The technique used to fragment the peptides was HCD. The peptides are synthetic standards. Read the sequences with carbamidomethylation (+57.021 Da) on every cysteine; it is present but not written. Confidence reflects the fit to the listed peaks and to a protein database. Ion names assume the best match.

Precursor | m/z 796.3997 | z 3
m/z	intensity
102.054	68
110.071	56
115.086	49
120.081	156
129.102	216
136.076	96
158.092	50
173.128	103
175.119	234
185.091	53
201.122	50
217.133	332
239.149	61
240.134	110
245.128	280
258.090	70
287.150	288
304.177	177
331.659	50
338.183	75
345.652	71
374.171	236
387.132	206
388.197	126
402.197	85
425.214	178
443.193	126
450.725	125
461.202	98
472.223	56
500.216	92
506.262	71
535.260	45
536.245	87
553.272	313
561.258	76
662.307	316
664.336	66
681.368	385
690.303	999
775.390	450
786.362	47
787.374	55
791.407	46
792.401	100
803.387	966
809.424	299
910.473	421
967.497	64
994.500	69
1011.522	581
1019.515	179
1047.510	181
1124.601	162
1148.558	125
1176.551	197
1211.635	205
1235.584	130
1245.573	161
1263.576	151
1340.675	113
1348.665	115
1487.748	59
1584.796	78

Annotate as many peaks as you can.
175.119 = y1, 338.183 = y2, 425.214 = y3, 553.272 = y4, 681.368 = y5, 809.424 = y6, 910.473 = y7, 1011.522 = y8, 506.262 = y8^2, 1124.601 = y9, 1211.635 = y10, 1340.675 = y11, 1487.748 = y12, 1584.796 = y13, 304.177 = b2, 201.122 = b3^2, 561.258 = b4, 690.303 = b5, 345.652 = b5^2, 803.387 = b6, 402.197 = b6^2, 450.725 = b7^2, 1047.510 = b8, 1176.551 = b9, 1263.576 = b10, 158.092 = y1-17, 535.260 = y4-18, 536.245 = y4-17, 664.336 = y5-17, 791.407 = y6-18, 792.401 = y6-17, 994.500 = y8-17, 287.150 = b2-17, 786.362 = b6-17, 1245.573 = b10-18, 662.307 = a5, 775.390 = a6, 1019.515 = a8, 1148.558 = a9, 1235.584 = a10, 217.133 = internal PF-28, 245.128 = internal PF, 258.090 = internal PC, 374.171 = internal PFE, 387.132 = internal PCE, 461.202 = internal PFES, 500.216 = internal PCEI, 102.054 = E immonium, 120.081 = F immonium, 136.076 = Y immonium

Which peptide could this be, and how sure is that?
FRPCEIPFESLTTQKQSYR
Confidence in the match: secure
Competing matches: none

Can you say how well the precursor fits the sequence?
The mass error is +1.4 ppm, as the calculated m/z is 796.3986.

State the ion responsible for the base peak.
At m/z 690.303 the ion is b5, which denotes the first 5 residues (FRPCE), charge 1+.